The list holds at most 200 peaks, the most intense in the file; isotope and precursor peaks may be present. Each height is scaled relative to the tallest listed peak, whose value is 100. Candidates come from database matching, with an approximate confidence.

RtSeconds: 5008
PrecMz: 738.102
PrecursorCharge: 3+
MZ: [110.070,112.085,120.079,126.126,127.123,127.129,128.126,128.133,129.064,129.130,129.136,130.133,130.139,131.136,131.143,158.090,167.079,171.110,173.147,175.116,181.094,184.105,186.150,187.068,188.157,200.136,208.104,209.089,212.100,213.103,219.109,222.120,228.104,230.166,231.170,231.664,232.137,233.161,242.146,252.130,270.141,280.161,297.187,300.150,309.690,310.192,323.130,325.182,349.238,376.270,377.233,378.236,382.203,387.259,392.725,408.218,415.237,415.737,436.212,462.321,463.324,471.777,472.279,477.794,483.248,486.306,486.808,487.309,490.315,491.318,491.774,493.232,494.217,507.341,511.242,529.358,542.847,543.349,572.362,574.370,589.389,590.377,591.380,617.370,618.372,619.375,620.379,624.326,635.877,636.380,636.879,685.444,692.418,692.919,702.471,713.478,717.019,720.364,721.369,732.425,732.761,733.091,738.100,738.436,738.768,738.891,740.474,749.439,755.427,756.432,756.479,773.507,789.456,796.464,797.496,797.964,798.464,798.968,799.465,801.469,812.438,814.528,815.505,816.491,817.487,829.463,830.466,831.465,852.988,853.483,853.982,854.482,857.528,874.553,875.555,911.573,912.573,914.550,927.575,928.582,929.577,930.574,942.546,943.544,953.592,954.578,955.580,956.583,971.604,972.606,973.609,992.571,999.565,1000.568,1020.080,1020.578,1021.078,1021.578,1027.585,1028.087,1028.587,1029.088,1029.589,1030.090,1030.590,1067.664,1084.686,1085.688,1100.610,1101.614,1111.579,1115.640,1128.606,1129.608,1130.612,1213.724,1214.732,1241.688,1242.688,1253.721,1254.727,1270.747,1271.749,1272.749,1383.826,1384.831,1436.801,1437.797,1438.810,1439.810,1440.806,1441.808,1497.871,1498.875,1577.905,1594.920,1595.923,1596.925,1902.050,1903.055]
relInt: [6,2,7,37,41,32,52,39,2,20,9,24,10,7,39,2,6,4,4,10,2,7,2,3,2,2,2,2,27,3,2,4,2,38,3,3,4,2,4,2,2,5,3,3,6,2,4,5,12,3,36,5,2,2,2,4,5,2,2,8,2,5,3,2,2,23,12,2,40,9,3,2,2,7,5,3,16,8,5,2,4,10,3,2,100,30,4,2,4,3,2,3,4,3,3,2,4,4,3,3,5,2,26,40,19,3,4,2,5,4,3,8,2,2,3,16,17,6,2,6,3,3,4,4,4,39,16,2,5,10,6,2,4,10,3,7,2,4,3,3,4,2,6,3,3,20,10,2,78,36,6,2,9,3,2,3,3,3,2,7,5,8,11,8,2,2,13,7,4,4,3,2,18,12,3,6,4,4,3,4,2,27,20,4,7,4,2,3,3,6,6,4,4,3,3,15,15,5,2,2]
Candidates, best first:
#1 [TMT6plex]-FIQPNIGELPTALK[TMT6plex]GR (99%)
Molecular formula: C96[13C]8H172N24[15N]2O26; Bonds covered: 15 of 15; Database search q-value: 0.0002; Protein match: Cytoskeleton-associated protein 5 (Ckap5, A2AGT5); Position in protein: 893-908; Precursor neutral mass: 2211.284 Da
Peak annotations: [(112.085, "imm R-NH3"), (120.079, "imm F"), (126.126, "tag reporter"), (127.123, "tag reporter"), (127.129, "tag reporter"), (128.126, "tag reporter"), (128.133, "tag reporter"), (129.130, "tag reporter"), (129.136, "tag reporter"), (130.133, "tag reporter"), (130.139, "tag reporter"), (131.136, "tag reporter"), (131.143, "tag reporter"), (158.090, "y1-NH3"), (171.110, "internal IG"), (175.116, "y1"), (184.105, "internal PN-CO"), (187.068, "internal GE"), (212.100, "internal PN"), (213.103, "internal PN iso1"), (230.166, "cleaved tag"), (231.170, "cleaved tag iso1"), (232.137, "y2"), (242.146, "internal IQ"), (252.130, "internal PTA-H2O"), (270.141, "internal PTA"), (300.150, "internal IGE"), (325.182, "internal PNI"), (349.238, "a1"), (377.233, "b1"), (378.236, "b1 iso1"), (382.203, "internal PNIG"), (387.259, "y5(2+)"), (462.321, "a2"), (463.324, "a2 iso1"), (477.794, "y7-NH3(2+)"), (486.306, "y7(2+)"), (486.808, "y7(2+) iso1"), (487.309, "y7(2+) iso2"), (490.315, "b2"), (491.318, "b2 iso1"), (511.242, "internal PNIGE"), (542.847, "y8(2+)"), (543.349, "y8(2+) iso1"), (572.362, "y3-NH3"), (589.389, "y3"), (590.377, "a3"), (591.380, "a3 iso1"), (618.372, "b3"), (619.375, "b3 iso1"), (620.379, "b3 iso2"), (624.326, "internal PNIGEL"), (635.877, "y10(2+)"), (636.380, "y10(2+) iso1"), (636.879, "y10(2+) iso2"), (685.444, "y4-NH3"), (692.418, "y11(2+)"), (692.919, "y11(2+) iso1"), (702.471, "y4"), (732.425, "p-NH3(3+)"), (732.761, "p-NH3(3+) iso1"), (733.091, "p-NH3(3+) iso2"), (738.100, "p(3+)"), (738.436, "p(3+) iso1"), (738.768, "p(3+) iso2"), (740.474, "internal PTALK[TMT6plex]"), (749.439, "y12(2+)"), (756.479, "y5-NH3"), (773.507, "y5"), (789.456, "y13-NH3(2+)"), (797.496, "internal PTALK[TMT6plex]G"), (797.964, "y13(2+)"), (798.464, "y13(2+) iso1"), (798.968, "y13(2+) iso2"), (799.465, "y13(2+) iso3"), (801.469, "a5"), (812.438, "b5-NH3"), (829.463, "b5"), (830.466, "b5 iso1"), (831.465, "b5 iso2"), (852.988, "y14-H2O(2+)"), (853.483, "y14-NH3(2+)"), (853.982, "y14-NH3(2+) iso1"), (854.482, "y14-NH3(2+) iso2"), (857.528, "y6-NH3"), (874.553, "y6"), (875.555, "y6 iso1"), (914.550, "a6"), (942.546, "b6"), (943.544, "b6 iso1"), (953.592, "y7-H2O"), (954.578, "y7-NH3"), (955.580, "y7-NH3 iso1"), (956.583, "y7-NH3 iso2"), (971.604, "y7"), (972.606, "y7 iso1"), (973.609, "y7 iso2"), (999.565, "b7"), (1000.568, "b7 iso1"), (1067.664, "y8-NH3"), (1084.686, "y8"), (1085.688, "y8 iso1"), (1100.610, "a8"), (1101.614, "a8 iso1"), (1111.579, "b8-NH3"), (1128.606, "b8"), (1129.608, "b8 iso1"), (1130.612, "b8 iso2"), (1213.724, "y9"), (1214.732, "y9 iso1"), (1241.688, "b9"), (1242.688, "b9 iso1"), (1253.721, "y10-NH3"), (1254.727, "y10-NH3 iso1"), (1270.747, "y10"), (1271.749, "y10 iso1"), (1272.749, "y10 iso2"), (1383.826, "y11"), (1384.831, "y11 iso1"), (1497.871, "y12"), (1498.875, "y12 iso1"), (1577.905, "y13-NH3"), (1594.920, "y13"), (1595.923, "y13 iso1"), (1596.925, "y13 iso2")]

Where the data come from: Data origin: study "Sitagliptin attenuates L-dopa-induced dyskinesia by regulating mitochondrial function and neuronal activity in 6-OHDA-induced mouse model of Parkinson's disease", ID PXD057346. This sample is of Mus musculus origin. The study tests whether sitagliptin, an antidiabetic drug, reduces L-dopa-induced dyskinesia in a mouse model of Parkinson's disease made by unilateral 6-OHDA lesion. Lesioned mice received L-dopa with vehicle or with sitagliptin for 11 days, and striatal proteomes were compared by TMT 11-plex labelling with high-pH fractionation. Experimental condition: run type: fraction series; material: striatum; mixed conditions: vehicle + L-dopa and sitagliptin + L-dopa; fraction: fraction 05. Digest: trypsin. MS2 spectra: HCD, acquired on Orbitrap Exploris 240.